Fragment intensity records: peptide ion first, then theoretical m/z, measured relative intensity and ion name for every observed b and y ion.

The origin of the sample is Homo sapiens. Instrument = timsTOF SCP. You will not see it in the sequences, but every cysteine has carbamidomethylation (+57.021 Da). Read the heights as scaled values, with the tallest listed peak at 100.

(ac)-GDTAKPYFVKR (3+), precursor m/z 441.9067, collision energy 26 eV
m/z 402.28 intensidad 74 (y_3)
m/z 405.24 intensidad 100 (y_6++)
m/z 515.25 intensidad 53 (b_5)
m/z 549.35 intensidad 33 (y_4)
m/z 612.84 intensidad 95 (y_10++)
m/z 712.41 intensidad 26 (y_5)
m/z 809.47 intensidad 64 (y_6)

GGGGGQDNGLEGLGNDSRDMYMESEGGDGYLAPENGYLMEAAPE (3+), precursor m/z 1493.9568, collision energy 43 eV
m/z 245.11 intensidad 100 (y_2)
m/z 316.15 intensidad 16 (y_3)
m/z 387.19 intensidad 53 (y_4)
m/z 516.23 intensidad 75 (y_5)
m/z 529.20 intensidad 66 (b_7)
m/z 643.24 intensidad 32 (b_8)
m/z 647.27 intensidad 54 (y_6)
m/z 760.35 intensidad 28 (y_7)
m/z 813.35 intensidad 38 (b_10)
m/z 942.39 intensidad 45 (b_11)
m/z 944.40 intensidad 54 (b_20++)
m/z 1025.93 intensidad 44 (b_21++)
m/z 1091.45 intensidad 37 (b_22++)
m/z 1112.50 intensidad 27 (b_13)
m/z 1155.97 intensidad 20 (b_23++)
m/z 1320.58 intensidad 17 (y_12)
m/z 1378.54 intensidad 45 (b_28++)
m/z 1391.61 intensidad 26 (y_13)
m/z 1398.59 intensidad 28 (b_16)
m/z 1545.13 intensidad 17 (b_31++)
m/z 1580.65 intensidad 45 (b_32++)

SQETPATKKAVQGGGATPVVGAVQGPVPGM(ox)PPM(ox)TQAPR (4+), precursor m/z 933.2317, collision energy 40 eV
m/z 216.10 intensidad 66 (b_2)
m/z 343.21 intensidad 54 (y_3)
m/z 345.14 intensidad 35 (b_3)
m/z 408.71 intensidad 63 (y_7++)
m/z 446.19 intensidad 70 (b_4)
m/z 457.23 intensidad 27 (y_8++)
m/z 607.79 intensidad 78 (y_11++)
m/z 657.32 intensidad 25 (y_12++)
m/z 705.85 intensidad 30 (y_13++)
m/z 715.33 intensidad 8 (b_7)
m/z 734.36 intensidad 100 (y_14++)
m/z 756.39 intensidad 64 (b_16++)
m/z 806.92 intensidad 29 (b_17++)
m/z 816.40 intensidad 24 (y_7)
m/z 904.98 intensidad 69 (b_19++)
m/z 913.46 intensidad 22 (y_8)
m/z 1068.08 intensidad 60 (b_23++)
m/z 1214.57 intensidad 51 (y_11)

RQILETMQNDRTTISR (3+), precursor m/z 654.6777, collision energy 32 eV
m/z 285.17 intensidad 61 (b_2)
m/z 289.17 intensidad 57 (y_5++)
m/z 367.22 intensidad 54 (y_6++)
m/z 375.24 intensidad 100 (y_3)
m/z 398.25 intensidad 98 (b_3)
m/z 476.28 intensidad 31 (y_4)
m/z 511.34 intensidad 18 (b_4)
m/z 545.78 intensidad 38 (y_9++)
m/z 577.33 intensidad 69 (y_5)
m/z 640.38 intensidad 21 (b_5)
m/z 661.83 intensidad 33 (y_11++)
m/z 693.35 intensidad 39 (b_11++)
m/z 741.43 intensidad 54 (b_6)
m/z 782.89 intensidad 64 (y_13++)
m/z 839.43 intensidad 57 (y_14++)
m/z 850.94 intensidad 39 (b_14++)
m/z 872.47 intensidad 17 (b_7)
m/z 903.46 intensidad 14 (y_15++)

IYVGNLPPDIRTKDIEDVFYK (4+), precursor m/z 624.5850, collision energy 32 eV
m/z 277.15 intensidad 35 (b_2)
m/z 310.18 intensidad 36 (y_2)
m/z 457.24 intensidad 37 (y_7++)
m/z 457.24 intensidad 45 (y_3)
m/z 547.29 intensidad 32 (b_5)
m/z 556.31 intensidad 47 (y_4)
m/z 660.37 intensidad 48 (b_6)
m/z 670.37 intensidad 35 (b_12++)
m/z 671.34 intensidad 17 (y_5)
m/z 707.37 intensidad 46 (y_11++)
m/z 757.42 intensidad 28 (b_7)
m/z 763.91 intensidad 39 (y_12++)
m/z 800.38 intensidad 7 (y_6)
m/z 821.43 intensidad 29 (y_13++)
m/z 869.95 intensidad 18 (y_14++)
m/z 913.47 intensidad 17 (y_7)
m/z 918.48 intensidad 100 (y_15++)
m/z 1060.55 intensidad 55 (y_18++)

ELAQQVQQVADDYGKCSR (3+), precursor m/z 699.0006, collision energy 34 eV
m/z 243.13 intensidad 34 (b_2)
m/z 262.15 intensidad 88 (y_2)
m/z 314.17 intensidad 28 (b_3)
m/z 385.68 intensidad 49 (y_6++)
m/z 422.18 intensidad 100 (y_3)
m/z 442.23 intensidad 22 (b_4)
m/z 443.20 intensidad 38 (y_7++)
m/z 500.71 intensidad 47 (y_8++)
m/z 536.23 intensidad 42 (y_9++)
m/z 550.28 intensidad 63 (y_4)
m/z 570.29 intensidad 76 (b_5)
m/z 585.76 intensidad 70 (y_10++)
m/z 607.30 intensidad 75 (y_5)
m/z 649.79 intensidad 43 (y_11++)
m/z 713.82 intensidad 54 (y_12++)
m/z 763.36 intensidad 60 (y_13++)
m/z 770.36 intensidad 65 (y_6)
m/z 827.39 intensidad 64 (y_14++)
m/z 885.39 intensidad 54 (y_7)
m/z 926.93 intensidad 38 (y_16++)
m/z 1000.42 intensidad 24 (y_8)
m/z 1071.45 intensidad 28 (y_9)
m/z 1170.52 intensidad 39 (y_10)
m/z 1298.58 intensidad 12 (y_11)

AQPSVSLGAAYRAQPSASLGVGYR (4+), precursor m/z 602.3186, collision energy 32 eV
m/z 297.16 intensidad 56 (b_3)
m/z 395.20 intensidad 74 (y_3)
m/z 483.26 intensidad 52 (b_5)
m/z 494.27 intensidad 41 (y_4)
m/z 503.77 intensidad 100 (y_10++)
m/z 551.29 intensidad 54 (y_5)
m/z 603.32 intensidad 16 (y_12++)
m/z 664.38 intensidad 30 (y_6)
m/z 700.87 intensidad 48 (b_14++)
m/z 751.41 intensidad 50 (y_7)
m/z 822.45 intensidad 26 (y_8)
m/z 909.48 intensidad 27 (y_9)
m/z 928.49 intensidad 45 (b_19++)
m/z 1006.53 intensidad 16 (y_10)

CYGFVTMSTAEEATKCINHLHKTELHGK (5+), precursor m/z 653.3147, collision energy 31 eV
m/z 204.13 intensidad 11 (y_2)
m/z 324.10 intensidad 31 (b_2)
m/z 341.19 intensidad 5 (y_3)
m/z 381.12 intensidad 100 (b_3)
m/z 406.73 intensidad 29 (y_7++)
m/z 454.28 intensidad 24 (y_4)
m/z 475.26 intensidad 25 (y_8++)
m/z 528.19 intensidad 56 (b_4)
m/z 531.81 intensidad 15 (y_9++)
m/z 583.32 intensidad 30 (y_5)
m/z 627.26 intensidad 39 (b_5)
m/z 657.36 intensidad 17 (y_11++)
m/z 684.37 intensidad 18 (y_6)
m/z 728.31 intensidad 11 (b_6)
m/z 793.91 intensidad 15 (y_13++)
m/z 812.46 intensidad 32 (y_7)
m/z 857.96 intensidad 7 (y_14++)
m/z 908.49 intensidad 15 (y_15++)
m/z 944.00 intensidad 17 (y_16++)
m/z 949.52 intensidad 15 (y_8)
m/z 1008.53 intensidad 11 (y_17++)
m/z 1073.05 intensidad 12 (y_18++)
m/z 1108.57 intensidad 11 (y_19++)
m/z 1199.66 intensidad 8 (y_10)

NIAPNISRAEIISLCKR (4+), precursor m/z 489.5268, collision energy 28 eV
m/z 303.21 intensidad 50 (y_2)
m/z 332.18 intensidad 96 (y_5++)
m/z 463.24 intensidad 90 (y_3)
m/z 545.31 intensidad 100 (y_9++)
m/z 576.33 intensidad 75 (y_4)
m/z 590.33 intensidad 77 (b_11++)
m/z 663.36 intensidad 50 (y_5)
m/z 666.87 intensidad 45 (y_11++)
m/z 776.44 intensidad 70 (y_6)
m/z 780.44 intensidad 72 (y_13++)
m/z 828.96 intensidad 69 (y_14++)
m/z 889.53 intensidad 31 (y_7)
m/z 937.52 intensidad 10 (b_9)

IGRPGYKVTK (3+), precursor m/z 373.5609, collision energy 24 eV
m/z 248.16 intensidad 54 (y_2)
m/z 327.21 intensidad 40 (b_3)
m/z 347.23 intensidad 100 (y_3)
m/z 436.26 intensidad 43 (b_8++)
m/z 475.32 intensidad 35 (y_4)
m/z 481.29 intensidad 38 (b_5)
m/z 503.30 intensidad 32 (y_9++)
m/z 644.35 intensidad 37 (b_6)
m/z 772.45 intensidad 12 (b_7)
m/z 792.46 intensidad 15 (y_7)

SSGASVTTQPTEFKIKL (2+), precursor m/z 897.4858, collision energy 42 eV
m/z 232.09 intensidad 96 (b_3)
m/z 260.20 intensidad 100 (y_2)
m/z 303.13 intensidad 73 (b_4)
m/z 373.28 intensidad 97 (y_3)
m/z 390.16 intensidad 87 (b_5)
m/z 489.23 intensidad 80 (b_6)
m/z 501.38 intensidad 65 (y_4)
m/z 590.28 intensidad 72 (b_7)
m/z 648.44 intensidad 34 (y_5)
m/z 777.49 intensidad 52 (y_6)
m/z 819.38 intensidad 41 (b_9)
m/z 975.59 intensidad 38 (y_8)
m/z 1305.74 intensidad 65 (y_11)

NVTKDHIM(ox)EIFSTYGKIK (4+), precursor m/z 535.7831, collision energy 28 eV
m/z 214.12 intensidad 3 (b_2)
m/z 222.13 intensidad 17 (b_4++)
m/z 260.20 intensidad 14 (y_2)
m/z 304.69 intensidad 22 (y_5++)
m/z 315.17 intensidad 11 (b_3)
m/z 388.29 intensidad 18 (y_3)
m/z 398.73 intensidad 28 (y_7++)
m/z 404.72 intensidad 20 (b_7++)
m/z 445.31 intensidad 100 (y_4)
m/z 472.27 intensidad 25 (y_8++)
m/z 478.24 intensidad 18 (b_8++)
m/z 528.81 intensidad 21 (y_9++)
m/z 542.76 intensidad 49 (b_9++)
m/z 558.29 intensidad 19 (b_5)
m/z 599.30 intensidad 44 (b_10++)
m/z 608.38 intensidad 34 (y_5)
m/z 666.85 intensidad 3 (y_11++)
m/z 672.83 intensidad 12 (b_11++)
m/z 695.35 intensidad 11 (b_6)
m/z 709.42 intensidad 23 (y_6)
m/z 716.35 intensidad 27 (b_12++)
m/z 723.39 intensidad 8 (y_12++)
m/z 796.46 intensidad 34 (y_7)
m/z 808.43 intensidad 14 (b_7)
m/z 943.52 intensidad 26 (y_8)
m/z 955.47 intensidad 8 (b_8)
m/z 1084.51 intensidad 15 (b_9)